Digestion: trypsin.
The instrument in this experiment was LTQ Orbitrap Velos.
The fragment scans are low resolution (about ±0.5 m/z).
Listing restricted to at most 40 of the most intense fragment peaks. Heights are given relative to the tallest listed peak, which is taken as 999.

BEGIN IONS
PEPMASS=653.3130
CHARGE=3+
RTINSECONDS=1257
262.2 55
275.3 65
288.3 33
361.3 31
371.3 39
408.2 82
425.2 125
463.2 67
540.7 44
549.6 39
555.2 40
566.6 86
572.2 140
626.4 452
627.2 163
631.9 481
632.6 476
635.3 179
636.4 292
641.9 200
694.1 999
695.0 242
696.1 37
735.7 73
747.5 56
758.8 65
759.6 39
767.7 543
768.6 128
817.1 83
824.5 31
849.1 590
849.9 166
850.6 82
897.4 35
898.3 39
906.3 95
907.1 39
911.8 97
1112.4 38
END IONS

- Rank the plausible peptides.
  M(ox)NYM(ox)PGTASLIEDIDKK
Match probability: 0.99
Close rivals: nothing close

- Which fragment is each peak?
  m/z 262.2: b2
m/z 275.3: y2
m/z 408.2: b3-NH3
m/z 425.2: b3
m/z 463.2: y13^3
m/z 555.2: b4-NH3
m/z 566.6: y10^2 or y15^3
m/z 572.2: b4
m/z 636.4: y12-H2O^2
m/z 694.1: y13^2
m/z 747.5: y6
m/z 767.7: y14^2
m/z 849.1: y15^2
m/z 898.3: b8
m/z 906.3: y16^2 or b16^2

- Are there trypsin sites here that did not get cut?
  1 missed, following K16.

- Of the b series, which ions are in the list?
  b2, b3, b4 and b8.

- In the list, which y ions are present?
  y2, y6, y13, y14 and y15.

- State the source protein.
  U6 snRNA-associated Sm-like protein LSm1 (lsm1.L, A5D8N1), residues 1 to 17; number of other genes with the same peptide: 1.